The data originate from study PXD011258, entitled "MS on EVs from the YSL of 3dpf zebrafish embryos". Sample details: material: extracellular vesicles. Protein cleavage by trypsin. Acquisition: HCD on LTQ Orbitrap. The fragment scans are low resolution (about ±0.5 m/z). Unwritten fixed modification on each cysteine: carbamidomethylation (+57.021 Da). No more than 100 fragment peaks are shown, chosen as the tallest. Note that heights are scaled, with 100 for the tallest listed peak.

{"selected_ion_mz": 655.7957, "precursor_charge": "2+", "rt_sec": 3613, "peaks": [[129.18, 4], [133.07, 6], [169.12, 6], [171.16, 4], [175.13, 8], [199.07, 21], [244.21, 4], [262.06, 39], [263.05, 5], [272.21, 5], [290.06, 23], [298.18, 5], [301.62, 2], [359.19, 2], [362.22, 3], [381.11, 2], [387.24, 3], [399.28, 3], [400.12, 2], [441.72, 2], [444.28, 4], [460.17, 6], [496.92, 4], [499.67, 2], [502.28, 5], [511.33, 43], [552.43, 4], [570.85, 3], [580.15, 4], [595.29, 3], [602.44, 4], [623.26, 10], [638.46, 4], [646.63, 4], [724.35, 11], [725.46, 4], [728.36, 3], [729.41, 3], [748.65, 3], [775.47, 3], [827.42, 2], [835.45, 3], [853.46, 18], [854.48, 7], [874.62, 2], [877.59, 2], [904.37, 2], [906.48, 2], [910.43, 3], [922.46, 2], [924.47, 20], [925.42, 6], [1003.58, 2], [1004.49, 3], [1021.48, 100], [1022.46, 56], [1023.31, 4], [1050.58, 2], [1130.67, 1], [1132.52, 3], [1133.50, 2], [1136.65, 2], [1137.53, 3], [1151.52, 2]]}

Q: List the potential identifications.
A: CEPAETYWVR, confident

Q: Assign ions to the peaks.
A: 1021.48 [y8], 1022.46 [y8 M+1], 511.33 [y8^2], 262.06 [a2], 290.06 [b2], 924.47 [y7], 853.46 [y6], 724.35 [y5], 623.26 [y4], 175.13 [y1], 854.48 [y6 M+1], 460.17 [y3], 133.07 [a1], 925.42 [y7 M+1], 725.46 [y5 M+1], 1004.49 [y8-17], 835.45 [y6-18], 387.24 [b3], 1132.52 [y9-18], 359.19 [a3]

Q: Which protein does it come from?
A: Epithelial cell adhesion molecule (epcam, A0AC58H463), residues 132 to 141.

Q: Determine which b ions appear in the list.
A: b2 and b3.